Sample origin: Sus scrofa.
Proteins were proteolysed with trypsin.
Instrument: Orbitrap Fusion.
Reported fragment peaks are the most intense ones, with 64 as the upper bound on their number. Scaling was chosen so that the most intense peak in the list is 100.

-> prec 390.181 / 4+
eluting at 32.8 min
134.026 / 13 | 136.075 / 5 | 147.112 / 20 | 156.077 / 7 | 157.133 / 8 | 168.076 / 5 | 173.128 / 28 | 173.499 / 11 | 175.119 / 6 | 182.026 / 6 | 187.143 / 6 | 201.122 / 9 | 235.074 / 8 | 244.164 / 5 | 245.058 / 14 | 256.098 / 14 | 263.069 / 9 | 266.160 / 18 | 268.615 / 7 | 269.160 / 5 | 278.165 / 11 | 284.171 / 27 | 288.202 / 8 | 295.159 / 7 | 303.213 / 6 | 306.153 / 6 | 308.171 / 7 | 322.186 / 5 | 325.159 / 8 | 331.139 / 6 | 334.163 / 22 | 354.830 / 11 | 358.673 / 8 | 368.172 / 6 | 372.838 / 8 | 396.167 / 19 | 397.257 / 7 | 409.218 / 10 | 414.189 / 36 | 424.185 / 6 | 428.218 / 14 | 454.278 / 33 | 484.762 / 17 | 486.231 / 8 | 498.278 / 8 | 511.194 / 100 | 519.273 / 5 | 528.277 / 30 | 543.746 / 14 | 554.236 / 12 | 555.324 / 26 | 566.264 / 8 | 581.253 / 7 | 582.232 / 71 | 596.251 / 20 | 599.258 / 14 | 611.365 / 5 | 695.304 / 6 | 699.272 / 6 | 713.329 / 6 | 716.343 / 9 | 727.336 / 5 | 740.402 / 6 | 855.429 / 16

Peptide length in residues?
It has 13 residues.

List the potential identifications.
EFHDAIEC(cm)TGIHK - confident, 99%

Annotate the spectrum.
511.194 → b4-H2O
582.232 → b5-H2O
414.189 → y7-H2O^2+
454.278 → y4
284.171 → y2
555.324 → y5
147.112 → y1
396.167 → b3-H2O
266.160 → y2-H2O
245.058 → internal C(cm)T-H2O
256.098 → b4-H2O^2+
278.165 → y5^2+
409.218 → internal TGIH
263.069 → internal C(cm)T
716.343 → y6
358.673 → y6^2+
235.074 → internal C(cm)T-CO
397.257 → y3
308.171 → internal GIH
695.304 → b6-H2O
713.329 → b6
269.160 → y5-H2O^2+